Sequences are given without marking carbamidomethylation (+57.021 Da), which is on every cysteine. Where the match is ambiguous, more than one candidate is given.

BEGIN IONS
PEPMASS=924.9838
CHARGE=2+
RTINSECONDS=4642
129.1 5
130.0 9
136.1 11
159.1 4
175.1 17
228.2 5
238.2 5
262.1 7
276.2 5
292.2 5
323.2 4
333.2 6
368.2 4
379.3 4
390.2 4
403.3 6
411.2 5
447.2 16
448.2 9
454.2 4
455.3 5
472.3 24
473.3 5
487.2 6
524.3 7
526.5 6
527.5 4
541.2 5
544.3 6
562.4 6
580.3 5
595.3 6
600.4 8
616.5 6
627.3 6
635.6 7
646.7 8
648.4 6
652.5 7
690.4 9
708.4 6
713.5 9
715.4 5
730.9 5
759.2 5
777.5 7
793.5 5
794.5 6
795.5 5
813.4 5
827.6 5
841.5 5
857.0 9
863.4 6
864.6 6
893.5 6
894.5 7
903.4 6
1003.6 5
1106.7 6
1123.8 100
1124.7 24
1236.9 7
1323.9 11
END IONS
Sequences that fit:
1. GTYGFSLPANQIQPTVR 99%
Chemical formula: C83H129N23O25
Monoisotopic mass: 1847.9530 Da
Precursor mass error: +0.0 ppm
Share of listed intensity explained: 50%
Cleavages seen: 11 of 16
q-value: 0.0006
Precursor neutral mass: 1847.953 Da
Fragment annotation:
imm Y	136.1
b2	159.1
y1	175.1
b4	379.3
y4-NH3	455.3
y4	472.3
y4 isotope	473.3
b5	526.5
y10++	562.4
b6-H2O	595.3
y5	600.4
b7-H2O	708.4
y6	713.5
y7	841.5
b9	894.5
y10-NH3	1106.7
y10	1123.8
y10 isotope	1124.7
y11	1236.9
y12	1323.9

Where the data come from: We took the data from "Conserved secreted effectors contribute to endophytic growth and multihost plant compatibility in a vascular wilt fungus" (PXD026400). Material from Fusarium oxysporum f. sp. lycopersici 4287 was analysed. The study looks for fungal effectors (Early Root Compatibility effectors) that Fusarium oxysporum secretes during early growth on host and non-host plant roots. Secreted proteins were profiled by LC-MS/MS from apoplastic fluid of infected tomato roots or from fungal culture filtrate. Only one run, likely a culture filtrate sample, is included here. Conditions of this sample: strain: 4287; extract: secreted proteins, 3 kDa cutoff concentrate, in-gel trypsin digest. The protein sample was treated with trypsin for digestion. Acquisition was done on LTQ Orbitrap Elite. Fragment m/z values are accurate only to about 0.5.